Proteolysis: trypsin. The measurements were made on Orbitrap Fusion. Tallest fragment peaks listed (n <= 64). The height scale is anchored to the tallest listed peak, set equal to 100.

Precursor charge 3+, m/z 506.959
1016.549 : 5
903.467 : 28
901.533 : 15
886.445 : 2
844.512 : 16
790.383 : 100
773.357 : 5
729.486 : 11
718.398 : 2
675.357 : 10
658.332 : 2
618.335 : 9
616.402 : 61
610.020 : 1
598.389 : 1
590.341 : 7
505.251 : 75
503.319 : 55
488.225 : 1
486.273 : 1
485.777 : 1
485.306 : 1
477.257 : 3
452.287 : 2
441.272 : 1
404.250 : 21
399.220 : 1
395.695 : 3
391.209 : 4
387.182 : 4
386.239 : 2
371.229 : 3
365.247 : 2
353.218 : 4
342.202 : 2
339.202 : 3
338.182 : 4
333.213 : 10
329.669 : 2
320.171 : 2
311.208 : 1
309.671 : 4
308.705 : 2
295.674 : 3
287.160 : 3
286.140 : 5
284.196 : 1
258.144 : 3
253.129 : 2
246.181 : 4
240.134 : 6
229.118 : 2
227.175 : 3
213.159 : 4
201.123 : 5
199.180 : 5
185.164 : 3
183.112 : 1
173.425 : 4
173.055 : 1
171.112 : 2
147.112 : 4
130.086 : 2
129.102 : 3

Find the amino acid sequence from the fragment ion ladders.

The 3+ precursor at m/z 506.959 corresponds to a neutral mass of 1517.855 Da.

y-ion series, C-terminus onward, starting at 19.018 (water plus a proton):
y1 147.112: +128.094 = K
y2 246.181: +99.069 = V
y3 333.213: +87.032 = S
y4 404.250: +71.037 = A
y5 503.319: +99.069 = V
y6 616.402: +113.083 = L/I
y7 729.486: +113.084 = L/I
y8 844.512: +115.026 = D
y9 901.533: +57.021 = G
The whole peptide (MH+) lies 617.33 above the last y ion, matching a stretch of undetermined residues

From the N-terminus, the b series, with one proton (1.007) as its origin:
b2 320.171: +319.164 = a gap, perhaps R + Y
b3 391.209: +71.038 = A
b4 505.251: +114.042 = N
b5 618.335: +113.084 = L/I
b6 675.357: +57.022 = G
b7 790.383: +115.026 = D
b8 903.467: +113.084 = L/I
b9 1016.549: +113.082 = L/I

These steps get as far as [319.164 Da]ANLGDLLVASVK, leaving the gaps open. Read L as L or I.

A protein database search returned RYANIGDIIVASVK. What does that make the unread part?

RY accounts for the 319.164 gap (calc. 319.164).
Peptide mass: 1517.857 Da (calculated).

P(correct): 99%
Assignments: 129.10 y1-18; 130.09 y1-17; 147.11 y1; 171.11 int(IG); 173.06 int(GD); 185.16 int(IV-28); 199.18 int(II-28); 201.12 int(DI-28); 213.16 int(IV); 227.18 int(II); 229.12 int(DI); 240.13 int(VAS-18); 246.18 y2; 253.13 b4(2+); 258.14 int(VAS); 284.20 int(IVA); 286.14 int(IGD); 308.71 y6(2+); 309.67 b5(2+); 320.17 b2; 329.67 b6-17(2+); 333.21 y3; 338.18 b6(2+); 342.20 int(DII); 365.25 y7(2+); 371.23 int(IVAS); 386.24 y4-18; 387.18 b7-17(2+); 391.21 b3; 395.70 b7(2+); 399.22 int(IGDI); 404.25 y4; 441.27 int(DIIV); 477.26 a4; 485.31 y5-18; 488.23 b4-17; 503.32 y5; 505.25 b4; 590.34 a5; 598.39 y6-18; 616.40 y6; 618.34 b5; 658.33 b6-17; 675.36 b6; 729.49 y7; 773.36 b7-17; 790.38 b7; 844.51 y8; 886.45 b8-17; 901.53 y9; 903.47 b8; 1016.55 b9